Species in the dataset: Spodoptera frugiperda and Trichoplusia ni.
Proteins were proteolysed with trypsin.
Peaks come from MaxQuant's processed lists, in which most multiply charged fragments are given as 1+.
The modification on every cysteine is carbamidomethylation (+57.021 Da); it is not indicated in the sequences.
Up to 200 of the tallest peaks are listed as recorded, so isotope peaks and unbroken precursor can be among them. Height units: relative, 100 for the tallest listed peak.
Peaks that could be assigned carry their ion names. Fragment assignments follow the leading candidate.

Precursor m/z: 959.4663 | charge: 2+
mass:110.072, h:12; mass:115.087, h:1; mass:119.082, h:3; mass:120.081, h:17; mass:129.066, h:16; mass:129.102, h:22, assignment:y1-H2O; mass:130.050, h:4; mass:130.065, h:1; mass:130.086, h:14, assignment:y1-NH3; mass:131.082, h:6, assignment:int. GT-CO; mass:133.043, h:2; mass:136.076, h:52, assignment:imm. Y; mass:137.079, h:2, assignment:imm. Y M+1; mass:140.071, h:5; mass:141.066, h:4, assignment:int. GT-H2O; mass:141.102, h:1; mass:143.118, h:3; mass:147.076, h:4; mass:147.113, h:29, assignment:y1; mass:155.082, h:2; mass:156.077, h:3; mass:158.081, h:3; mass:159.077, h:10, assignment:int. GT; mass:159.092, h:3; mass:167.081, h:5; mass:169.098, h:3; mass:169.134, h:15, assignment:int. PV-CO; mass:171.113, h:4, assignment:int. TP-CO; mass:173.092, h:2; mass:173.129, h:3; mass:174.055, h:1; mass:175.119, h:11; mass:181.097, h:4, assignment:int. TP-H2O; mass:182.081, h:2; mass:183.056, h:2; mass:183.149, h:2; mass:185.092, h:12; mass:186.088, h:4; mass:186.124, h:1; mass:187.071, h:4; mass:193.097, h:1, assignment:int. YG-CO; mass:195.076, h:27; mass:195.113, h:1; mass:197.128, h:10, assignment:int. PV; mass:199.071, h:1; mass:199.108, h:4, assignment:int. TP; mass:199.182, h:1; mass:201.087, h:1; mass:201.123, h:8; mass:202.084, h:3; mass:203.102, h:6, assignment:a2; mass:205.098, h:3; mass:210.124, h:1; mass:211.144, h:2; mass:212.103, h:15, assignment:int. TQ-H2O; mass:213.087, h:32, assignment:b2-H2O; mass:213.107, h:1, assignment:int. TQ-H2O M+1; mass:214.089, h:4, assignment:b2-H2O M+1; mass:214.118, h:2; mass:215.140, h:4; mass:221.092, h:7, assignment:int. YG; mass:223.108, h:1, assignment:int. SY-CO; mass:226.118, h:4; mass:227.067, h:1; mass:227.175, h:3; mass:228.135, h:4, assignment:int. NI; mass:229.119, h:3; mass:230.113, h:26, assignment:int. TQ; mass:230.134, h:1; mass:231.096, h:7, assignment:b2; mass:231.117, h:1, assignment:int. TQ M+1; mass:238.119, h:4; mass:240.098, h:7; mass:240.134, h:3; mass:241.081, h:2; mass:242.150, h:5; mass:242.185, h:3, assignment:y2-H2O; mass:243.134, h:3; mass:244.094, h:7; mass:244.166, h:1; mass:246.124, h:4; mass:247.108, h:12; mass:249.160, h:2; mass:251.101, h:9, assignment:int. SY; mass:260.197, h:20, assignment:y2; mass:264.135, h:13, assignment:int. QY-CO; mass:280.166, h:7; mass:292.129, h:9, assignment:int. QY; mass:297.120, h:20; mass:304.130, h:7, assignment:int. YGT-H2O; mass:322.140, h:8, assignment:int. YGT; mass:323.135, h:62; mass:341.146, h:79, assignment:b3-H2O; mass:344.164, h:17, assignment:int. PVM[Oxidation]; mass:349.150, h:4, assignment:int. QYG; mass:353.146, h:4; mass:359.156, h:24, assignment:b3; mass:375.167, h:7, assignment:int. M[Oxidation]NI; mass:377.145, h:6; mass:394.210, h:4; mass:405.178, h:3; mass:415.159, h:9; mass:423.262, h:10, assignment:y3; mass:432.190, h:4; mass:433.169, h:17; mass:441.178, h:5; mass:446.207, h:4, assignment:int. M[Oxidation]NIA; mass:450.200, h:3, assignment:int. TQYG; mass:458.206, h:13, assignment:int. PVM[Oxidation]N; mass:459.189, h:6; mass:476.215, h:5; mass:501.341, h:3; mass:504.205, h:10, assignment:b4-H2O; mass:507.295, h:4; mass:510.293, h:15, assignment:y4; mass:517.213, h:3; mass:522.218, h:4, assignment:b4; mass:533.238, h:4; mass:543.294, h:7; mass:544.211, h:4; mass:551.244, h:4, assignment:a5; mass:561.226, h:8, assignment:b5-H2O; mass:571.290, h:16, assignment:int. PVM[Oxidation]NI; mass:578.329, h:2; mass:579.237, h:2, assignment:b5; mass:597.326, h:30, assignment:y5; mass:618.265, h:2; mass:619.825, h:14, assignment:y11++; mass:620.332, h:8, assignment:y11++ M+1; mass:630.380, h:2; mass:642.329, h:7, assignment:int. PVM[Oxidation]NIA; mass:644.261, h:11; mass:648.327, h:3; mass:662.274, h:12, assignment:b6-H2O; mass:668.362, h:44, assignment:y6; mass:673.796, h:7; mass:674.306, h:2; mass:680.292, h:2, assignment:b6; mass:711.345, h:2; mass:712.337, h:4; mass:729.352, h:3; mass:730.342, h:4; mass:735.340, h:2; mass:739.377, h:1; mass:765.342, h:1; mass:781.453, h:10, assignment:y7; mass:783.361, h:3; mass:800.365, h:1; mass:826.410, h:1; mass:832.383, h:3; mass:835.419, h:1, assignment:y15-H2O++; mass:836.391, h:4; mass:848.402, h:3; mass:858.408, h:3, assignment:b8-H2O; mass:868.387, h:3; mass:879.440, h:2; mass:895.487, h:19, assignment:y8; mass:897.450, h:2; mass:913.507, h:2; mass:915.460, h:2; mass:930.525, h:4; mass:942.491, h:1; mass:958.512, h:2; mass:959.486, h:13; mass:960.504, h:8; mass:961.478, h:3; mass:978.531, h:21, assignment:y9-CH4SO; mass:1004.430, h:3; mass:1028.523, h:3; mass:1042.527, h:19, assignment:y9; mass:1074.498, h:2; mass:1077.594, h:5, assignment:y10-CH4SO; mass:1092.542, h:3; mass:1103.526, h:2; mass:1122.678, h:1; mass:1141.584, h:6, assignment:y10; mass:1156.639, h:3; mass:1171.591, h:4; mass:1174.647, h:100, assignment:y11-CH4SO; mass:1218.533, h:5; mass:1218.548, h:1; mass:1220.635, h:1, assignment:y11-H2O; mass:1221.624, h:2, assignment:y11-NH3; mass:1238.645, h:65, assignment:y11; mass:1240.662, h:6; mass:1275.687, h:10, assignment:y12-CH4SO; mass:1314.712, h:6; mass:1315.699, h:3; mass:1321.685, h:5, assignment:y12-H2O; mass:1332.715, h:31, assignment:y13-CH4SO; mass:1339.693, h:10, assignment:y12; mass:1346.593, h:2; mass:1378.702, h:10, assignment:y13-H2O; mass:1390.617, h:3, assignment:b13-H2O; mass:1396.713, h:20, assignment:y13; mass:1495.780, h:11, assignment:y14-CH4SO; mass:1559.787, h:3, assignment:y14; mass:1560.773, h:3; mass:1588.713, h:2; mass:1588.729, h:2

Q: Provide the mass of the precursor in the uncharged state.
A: 1916.918 Da, found by subtracting 1.00728 from the m/z and multiplying the difference by 2.

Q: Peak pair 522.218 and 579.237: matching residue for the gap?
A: It works out to 57.019, which fits glycine (G) (residue mass 57.021).

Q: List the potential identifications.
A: ETQYGTPVM[Oxidation]NIASSYLK, secure, 99%